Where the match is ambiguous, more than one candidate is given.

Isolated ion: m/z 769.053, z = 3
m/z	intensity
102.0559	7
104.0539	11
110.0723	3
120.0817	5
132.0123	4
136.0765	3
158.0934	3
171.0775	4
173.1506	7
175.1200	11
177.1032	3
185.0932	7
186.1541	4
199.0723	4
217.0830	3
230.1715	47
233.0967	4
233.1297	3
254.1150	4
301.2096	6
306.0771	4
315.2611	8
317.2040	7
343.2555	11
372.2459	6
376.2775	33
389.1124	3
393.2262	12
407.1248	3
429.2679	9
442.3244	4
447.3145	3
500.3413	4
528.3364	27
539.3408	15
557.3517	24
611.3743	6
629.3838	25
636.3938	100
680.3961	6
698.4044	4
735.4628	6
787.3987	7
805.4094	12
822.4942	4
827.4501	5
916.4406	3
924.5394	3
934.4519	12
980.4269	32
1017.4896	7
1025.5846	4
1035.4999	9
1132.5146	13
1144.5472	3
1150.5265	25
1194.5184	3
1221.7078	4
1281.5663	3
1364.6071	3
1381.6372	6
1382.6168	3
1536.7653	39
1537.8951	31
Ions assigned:
m/z 376.2775: y1 +K(+229.16)
m/z 539.3408: y2 +Y
m/z 636.3938: y3 +P
m/z 735.4628: y4 +V
m/z 822.4942: y5 +S
m/z 301.2096: b1 +(+229.16)-A
m/z 372.2459: b2 +A
m/z 429.2679: b3 +G
m/z 528.3364: b4 +V
m/z 629.3838: b5 +T
m/z 1281.5663: b10
m/z 1382.6168: b11 +T
m/z 611.3743: b5-H2O
m/z 1364.6071: b11-H2O
m/z 500.3413: a4
m/z 102.0559: E immonium
m/z 104.0539: M immonium
m/z 136.0765: Y immonium
m/z 230.1715: tag ion
Candidate: (+229.16)-AAGVTC(+57.02)ETDM(+15.99)TTSVPYK(+229.16) [confident, 99%]
Theoretical neutral mass: 2304.1383 Da
Bonds covered: 12 of 16
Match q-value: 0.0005
From protein: Universal stress protein (H16_A2161, Q0K9R3)
Protein positions: 79-95
Protein's organism: Cupriavidus necator
Residues the ladder does not order: C6-M10

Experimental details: Sample from Cupriavidus necator H16. Conditions of this sample: strain: H16; material: cells. Digestion was done with trypsin. Spectrometer: Q Exactive. Peaks come from MaxQuant's processed lists, in which most multiply charged fragments are given as 1+.